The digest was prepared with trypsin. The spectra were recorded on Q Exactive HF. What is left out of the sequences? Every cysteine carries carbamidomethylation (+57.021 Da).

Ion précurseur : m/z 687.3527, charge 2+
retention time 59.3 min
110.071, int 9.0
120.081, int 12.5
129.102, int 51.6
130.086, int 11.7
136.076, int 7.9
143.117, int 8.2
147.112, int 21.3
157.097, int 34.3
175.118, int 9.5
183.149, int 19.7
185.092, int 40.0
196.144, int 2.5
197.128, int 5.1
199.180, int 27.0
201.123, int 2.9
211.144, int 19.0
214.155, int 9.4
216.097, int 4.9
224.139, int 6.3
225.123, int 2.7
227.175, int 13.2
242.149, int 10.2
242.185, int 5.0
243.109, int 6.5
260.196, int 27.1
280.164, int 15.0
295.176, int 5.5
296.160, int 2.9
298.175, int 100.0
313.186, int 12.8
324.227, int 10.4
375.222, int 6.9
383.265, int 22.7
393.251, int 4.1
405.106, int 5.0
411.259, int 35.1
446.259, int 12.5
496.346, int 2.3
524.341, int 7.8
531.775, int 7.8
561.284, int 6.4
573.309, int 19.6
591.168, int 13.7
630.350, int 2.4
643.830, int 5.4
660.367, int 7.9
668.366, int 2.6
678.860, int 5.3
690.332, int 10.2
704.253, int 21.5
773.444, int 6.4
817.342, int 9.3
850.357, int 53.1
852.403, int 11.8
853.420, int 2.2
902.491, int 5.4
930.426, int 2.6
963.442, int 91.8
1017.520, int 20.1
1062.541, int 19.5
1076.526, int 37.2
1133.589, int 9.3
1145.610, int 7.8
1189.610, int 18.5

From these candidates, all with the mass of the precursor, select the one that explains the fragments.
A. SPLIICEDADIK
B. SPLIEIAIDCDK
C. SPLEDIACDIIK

SPLIICEDADIK, candidate A. The b and y ion matches total 15 for A, 8 for B and 7 for C.

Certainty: near certain
Fragment assignments:
m/z 298.175: b3
m/z 963.442: y8
m/z 850.357: y7
m/z 129.102: y1-H2O
m/z 185.092: b2
m/z 1076.526: y9
m/z 411.259: b4
m/z 157.097: a2
m/z 260.196: y2
m/z 199.180: int. LI-CO
m/z 383.265: a4
m/z 147.112: y1
m/z 183.149: int. PL-CO
m/z 211.144: int. PL
m/z 1189.610: y10
m/z 280.164: b3-H2O
m/z 227.175: int. LI
m/z 446.259: y4
m/z 130.086: y1-NH3
m/z 324.227: int. PLI
m/z 690.332: y6
m/z 524.341: b5
m/z 375.222: y3
m/z 561.284: y5
m/z 643.830: y11²⁺
m/z 242.185: y2-H2O
m/z 405.106: int. CED
m/z 393.251: b4-H2O
m/z 496.346: a5